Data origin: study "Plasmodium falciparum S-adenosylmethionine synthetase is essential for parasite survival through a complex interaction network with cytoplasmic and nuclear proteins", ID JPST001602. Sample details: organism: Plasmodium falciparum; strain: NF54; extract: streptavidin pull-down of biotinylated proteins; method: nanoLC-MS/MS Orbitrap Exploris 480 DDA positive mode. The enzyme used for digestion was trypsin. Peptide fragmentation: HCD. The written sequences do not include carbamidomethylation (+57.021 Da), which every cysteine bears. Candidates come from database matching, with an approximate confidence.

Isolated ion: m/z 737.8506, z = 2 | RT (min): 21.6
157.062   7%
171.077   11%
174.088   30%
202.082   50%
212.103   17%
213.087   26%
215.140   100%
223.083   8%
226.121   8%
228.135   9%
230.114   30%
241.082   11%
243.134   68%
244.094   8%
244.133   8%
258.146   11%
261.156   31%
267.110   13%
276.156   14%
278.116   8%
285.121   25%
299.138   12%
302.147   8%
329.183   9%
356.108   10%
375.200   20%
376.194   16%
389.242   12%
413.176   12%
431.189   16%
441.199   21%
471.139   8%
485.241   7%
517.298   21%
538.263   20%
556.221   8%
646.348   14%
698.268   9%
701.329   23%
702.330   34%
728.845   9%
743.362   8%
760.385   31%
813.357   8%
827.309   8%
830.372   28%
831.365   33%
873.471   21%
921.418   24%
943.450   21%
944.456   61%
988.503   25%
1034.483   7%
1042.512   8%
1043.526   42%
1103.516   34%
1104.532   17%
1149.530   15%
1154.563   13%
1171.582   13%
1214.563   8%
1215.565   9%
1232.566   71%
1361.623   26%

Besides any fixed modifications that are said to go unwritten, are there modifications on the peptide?
None.

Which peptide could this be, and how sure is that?
IEEDDLNEQIEK (0.99)

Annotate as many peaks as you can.
215.14: a2, 243.13: b2, 258.15: y2-H2O, 276.16: y2, 389.24: y3, 517.30: y4, 646.35: y5, 728.85: precursor-H2O++, 743.36: y6-NH3, 760.39: y6, 873.47: y7, 988.50: y8, 1103.52: y9, 1214.56: y10-H2O, 1215.57: y10-H2O M+1, 1232.57: y10, 1361.62: y11